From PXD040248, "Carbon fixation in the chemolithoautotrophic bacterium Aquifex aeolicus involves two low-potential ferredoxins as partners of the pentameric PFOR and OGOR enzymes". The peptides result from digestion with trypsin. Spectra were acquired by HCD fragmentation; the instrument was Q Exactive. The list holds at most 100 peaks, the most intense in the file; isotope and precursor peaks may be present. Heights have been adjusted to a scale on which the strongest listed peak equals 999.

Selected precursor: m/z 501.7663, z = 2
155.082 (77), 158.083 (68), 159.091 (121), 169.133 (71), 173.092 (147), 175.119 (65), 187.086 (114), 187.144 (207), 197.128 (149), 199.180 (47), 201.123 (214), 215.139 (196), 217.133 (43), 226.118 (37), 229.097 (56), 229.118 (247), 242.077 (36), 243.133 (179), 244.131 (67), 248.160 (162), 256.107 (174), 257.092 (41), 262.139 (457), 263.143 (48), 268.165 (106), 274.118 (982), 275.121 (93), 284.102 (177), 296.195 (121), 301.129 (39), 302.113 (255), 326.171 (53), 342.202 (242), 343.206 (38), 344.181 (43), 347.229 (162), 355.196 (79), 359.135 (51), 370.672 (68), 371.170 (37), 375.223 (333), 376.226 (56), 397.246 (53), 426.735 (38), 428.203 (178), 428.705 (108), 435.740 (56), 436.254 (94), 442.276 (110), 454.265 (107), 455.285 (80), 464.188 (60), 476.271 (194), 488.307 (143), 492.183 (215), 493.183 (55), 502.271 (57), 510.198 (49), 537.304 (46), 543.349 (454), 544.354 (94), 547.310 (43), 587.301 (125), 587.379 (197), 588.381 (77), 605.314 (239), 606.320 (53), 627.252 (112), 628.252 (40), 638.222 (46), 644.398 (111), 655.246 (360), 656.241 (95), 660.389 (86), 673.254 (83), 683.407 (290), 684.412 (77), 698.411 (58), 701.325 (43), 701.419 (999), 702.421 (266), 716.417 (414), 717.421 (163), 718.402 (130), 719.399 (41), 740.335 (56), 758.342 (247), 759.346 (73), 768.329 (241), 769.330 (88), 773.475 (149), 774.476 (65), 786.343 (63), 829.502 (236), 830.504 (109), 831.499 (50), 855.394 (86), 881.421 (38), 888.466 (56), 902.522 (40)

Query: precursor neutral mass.
A neutral mass of 1001.518 Da follows from (m/z − 1.00728) × 2.

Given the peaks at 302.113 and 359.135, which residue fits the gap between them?
Taking the difference yields 57.022, in agreement with glycine (G), residue mass 57.021.

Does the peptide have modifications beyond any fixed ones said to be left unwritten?
Modified: yes (deamidation on N1).

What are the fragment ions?
  248.160 y2 +TK
  347.229 y3 +V
  543.349 y5 +PV
  644.398 y6 +T
  701.419 y7 +G
  302.113 b2 +N[Deamidated]W
  359.135 b3 +G
  215.139 y4-NH3^2
  683.407 y7-H2O
  435.740 y8-NH3^2
  284.102 b2-H2O
  274.118 a2
  296.195 PVV internal
  355.196 GTPV internal
  397.246 TPVV internal
  159.091 imm W
  275.121 a2 13C
  544.354 y5 13C
  684.412 y7-H2O 13C
  702.421 y7 13C

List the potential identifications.
N[Deamidated]WGTPVVTK (0.99)